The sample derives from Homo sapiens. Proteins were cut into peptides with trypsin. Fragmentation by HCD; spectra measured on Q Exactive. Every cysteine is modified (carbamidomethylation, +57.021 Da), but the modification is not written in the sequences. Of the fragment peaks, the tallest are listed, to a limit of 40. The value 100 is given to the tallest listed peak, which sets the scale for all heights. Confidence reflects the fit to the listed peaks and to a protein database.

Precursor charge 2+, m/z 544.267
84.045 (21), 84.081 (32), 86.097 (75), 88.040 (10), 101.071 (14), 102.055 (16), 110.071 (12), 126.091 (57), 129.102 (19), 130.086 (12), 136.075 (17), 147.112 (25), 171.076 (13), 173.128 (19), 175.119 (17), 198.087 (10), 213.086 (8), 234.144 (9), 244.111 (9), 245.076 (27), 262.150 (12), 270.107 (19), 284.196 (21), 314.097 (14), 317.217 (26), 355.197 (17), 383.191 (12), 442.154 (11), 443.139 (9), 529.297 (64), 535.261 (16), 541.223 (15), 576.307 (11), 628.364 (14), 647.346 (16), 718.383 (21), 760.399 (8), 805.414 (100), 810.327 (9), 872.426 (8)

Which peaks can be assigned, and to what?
{"84.045": "immonium E-18", "84.081": "immonium K-17", "86.097": "immonium L/I", "88.040": "immonium D", "101.071": "a1", "102.055": "immonium E", "129.102": "y1-18", "130.086": "y1-17", "147.112": "y1", "198.087": "b2-18", "270.107": "int. PDG", "314.097": "b3-17", "317.217": "y3", "383.191": "int. PDGI", "442.154": "b4-18", "443.139": "b4-17", "529.297": "y5", "535.261": "p-18^2+", "541.223": "b5-18", "628.364": "y6", "810.327": "b8-18", "872.426": "y8"}

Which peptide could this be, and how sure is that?
  QSDEVPDGIK: very strong

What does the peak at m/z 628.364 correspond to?
For m/z 628.364, the assignment is y6: the last 6 residues (VPDGIK), charge 1+.